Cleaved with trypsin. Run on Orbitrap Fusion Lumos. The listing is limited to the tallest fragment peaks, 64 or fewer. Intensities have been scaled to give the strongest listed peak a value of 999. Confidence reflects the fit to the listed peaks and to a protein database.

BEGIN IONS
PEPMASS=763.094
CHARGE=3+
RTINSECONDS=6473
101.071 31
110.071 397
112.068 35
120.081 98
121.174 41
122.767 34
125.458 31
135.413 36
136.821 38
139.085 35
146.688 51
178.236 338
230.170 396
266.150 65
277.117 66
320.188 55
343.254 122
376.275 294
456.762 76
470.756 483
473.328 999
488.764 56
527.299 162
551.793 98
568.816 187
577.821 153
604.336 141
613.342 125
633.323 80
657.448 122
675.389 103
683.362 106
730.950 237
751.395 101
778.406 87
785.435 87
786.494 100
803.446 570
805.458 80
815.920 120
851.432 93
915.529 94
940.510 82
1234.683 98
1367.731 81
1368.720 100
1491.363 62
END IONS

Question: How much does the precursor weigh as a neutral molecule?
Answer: The value is 2286.260 Da, the product of (m/z − 1.00728) and 3.

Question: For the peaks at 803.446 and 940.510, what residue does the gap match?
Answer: The step is 137.064; histidine (H) has residue mass 137.059 and matches it.

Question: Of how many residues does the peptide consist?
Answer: Residues: 17.

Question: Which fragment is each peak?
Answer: 101.071 is Q immonium, 110.071 is H immonium, 120.081 is F immonium, 230.170 is tag ion, 277.117 is int FE, 343.254 is b1, 376.275 is y1, 470.756 is b7++, 473.328 is y2, 527.299 is b8++, 568.816 is b9-H2O++, 577.821 is b9++, 604.336 is b10-H2O++, 613.342 is b10++, 657.448 is y4, 675.389 is b5, 751.395 is b12++, 785.435 is b6-H2O, 786.494 is y5, 803.446 is b6, 815.920 is b13++, 851.432 is b14++, 915.529 is y6, 940.510 is b7, 1234.683 is y9

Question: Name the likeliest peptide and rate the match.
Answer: (tmt)-ISASSQHLTAFEEAIPK(tmt) [0.99]

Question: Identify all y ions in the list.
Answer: y1, y2, y4, y5, y6 and y9.

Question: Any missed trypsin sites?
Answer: No missed cleavages.